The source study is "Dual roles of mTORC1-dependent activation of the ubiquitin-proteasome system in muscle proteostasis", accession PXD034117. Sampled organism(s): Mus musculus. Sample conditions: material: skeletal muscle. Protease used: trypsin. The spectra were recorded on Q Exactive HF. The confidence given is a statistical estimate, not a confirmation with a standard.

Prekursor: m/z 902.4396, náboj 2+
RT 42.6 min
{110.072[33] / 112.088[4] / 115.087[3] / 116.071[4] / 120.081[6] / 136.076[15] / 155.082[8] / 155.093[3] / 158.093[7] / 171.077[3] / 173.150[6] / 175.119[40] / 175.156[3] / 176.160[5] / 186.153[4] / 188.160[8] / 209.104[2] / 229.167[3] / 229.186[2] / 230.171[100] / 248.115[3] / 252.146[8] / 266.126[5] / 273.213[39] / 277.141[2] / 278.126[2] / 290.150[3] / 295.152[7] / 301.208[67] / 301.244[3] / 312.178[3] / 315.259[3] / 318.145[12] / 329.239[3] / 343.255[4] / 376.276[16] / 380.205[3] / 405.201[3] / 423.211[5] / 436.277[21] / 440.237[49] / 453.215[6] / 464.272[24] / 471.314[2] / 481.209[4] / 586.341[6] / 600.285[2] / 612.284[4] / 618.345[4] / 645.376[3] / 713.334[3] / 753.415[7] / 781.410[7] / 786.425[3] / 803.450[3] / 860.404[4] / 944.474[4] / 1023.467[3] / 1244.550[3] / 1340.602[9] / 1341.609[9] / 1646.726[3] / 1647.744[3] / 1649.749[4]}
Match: [TMT6plex]-AYPGYYFTGDGAHR, 0.99
Mods: a TMT 6/10/11-plex tag on the N-terminus
Elemental formula: C81[13C]4H115N20[15N]O23
Calculated mass: 1802.8579 Da
Intensity explained: 79%
Bonds covered: 10 of 13
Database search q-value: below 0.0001
Source protein: Acetyl-coenzyme A synthetase 2-like, mitochondrial (Acss1, Q99NB1)
Position in protein: 517-530
Protein's organism: Mus musculus
Fragment annotation:
- Imm-H, 110.072
- Imm-R-NH3, 112.088
- Imm-F, 120.081
- Imm-Y, 136.076
- internal PG, 155.082
- y1-NH3, 158.093
- y1, 175.119
- internal AH, 209.104
- cleaved tag, 230.171
- internal GAH, 266.126
- a1, 273.213
- y2-NH3, 295.152
- b1, 301.208
- y2, 312.178
- internal YPG, 318.145
- y4-NH3, 423.211
- a2, 436.277
- y4, 440.237
- b2, 464.272
- internal YPGY, 481.209
- y6, 612.284
- b4, 618.345
- y7, 713.334
- a5, 753.415
- b5, 781.410
- y8, 860.404
- b6, 944.474
- y9, 1023.467
- y12, 1340.602
- y12 M+1, 1341.609